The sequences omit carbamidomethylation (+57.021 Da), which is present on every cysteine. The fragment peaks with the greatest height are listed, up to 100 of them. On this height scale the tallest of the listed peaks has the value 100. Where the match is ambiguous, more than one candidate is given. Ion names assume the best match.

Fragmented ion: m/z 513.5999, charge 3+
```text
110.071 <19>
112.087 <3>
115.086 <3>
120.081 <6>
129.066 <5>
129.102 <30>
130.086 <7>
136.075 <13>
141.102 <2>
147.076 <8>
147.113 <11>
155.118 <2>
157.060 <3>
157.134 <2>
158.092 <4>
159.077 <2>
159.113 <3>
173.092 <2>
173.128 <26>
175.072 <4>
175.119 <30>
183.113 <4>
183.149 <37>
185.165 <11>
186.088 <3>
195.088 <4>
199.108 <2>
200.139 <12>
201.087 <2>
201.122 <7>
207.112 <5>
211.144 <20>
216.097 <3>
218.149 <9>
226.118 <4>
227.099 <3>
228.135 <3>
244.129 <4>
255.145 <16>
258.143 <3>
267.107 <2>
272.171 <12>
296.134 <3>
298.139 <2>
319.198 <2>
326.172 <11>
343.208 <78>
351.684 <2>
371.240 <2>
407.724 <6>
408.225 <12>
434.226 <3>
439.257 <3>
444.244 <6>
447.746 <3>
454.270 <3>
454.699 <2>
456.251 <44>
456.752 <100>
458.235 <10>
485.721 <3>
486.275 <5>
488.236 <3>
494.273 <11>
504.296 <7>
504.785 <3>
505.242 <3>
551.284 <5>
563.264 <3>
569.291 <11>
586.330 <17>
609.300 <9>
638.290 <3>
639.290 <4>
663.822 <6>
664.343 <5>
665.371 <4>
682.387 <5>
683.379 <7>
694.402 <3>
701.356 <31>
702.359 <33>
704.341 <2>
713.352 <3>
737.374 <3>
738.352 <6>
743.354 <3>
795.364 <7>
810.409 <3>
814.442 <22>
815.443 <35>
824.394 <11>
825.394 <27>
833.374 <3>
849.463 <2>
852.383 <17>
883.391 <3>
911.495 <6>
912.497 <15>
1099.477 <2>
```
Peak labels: y1+ 147.113 | y2+ 218.149 | y4+ 444.244 | y6+ 704.341 | y7+ 833.374 | y8++ 485.721 | y9+ 1099.477 | y11++ 663.822 | y12++ 713.352 | y1-H2O+ 129.102 | y1-NH3+ 130.086 | y2-H2O+ 200.139 | y2-NH3+ 201.122 | a2+ 185.165 | H immonium 110.071
Leading candidate: IVKVEHEEMPEAK
Chance of being right: 90%
Modifications: none
Chemical formula: C67H111N17O22S
Precursor error: -2.1 ppm
Backbone bonds with an ion: 9 of 12
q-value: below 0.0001
Precursor neutral mass: 1537.778 Da
Residues whose order the peaks leave open: K3-V4, E8-M9, P10-E11
Likely co-fragmented peptide: LPLDKDPAR/2 at m/z 512.79, with y1+ 175.119 | b2+ 211.144 | y3+ 343.208 | b4+ 439.257 | y4+ 458.235 | y5+ 586.330 | y6+ 701.356 | y7+ 814.442 | y8+ 911.495

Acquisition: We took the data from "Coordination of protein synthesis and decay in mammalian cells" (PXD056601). Organism: Mus musculus. Proteins were proteolysed with trypsin. Fragmentation by HCD; spectra measured on Orbitrap Exploris 480.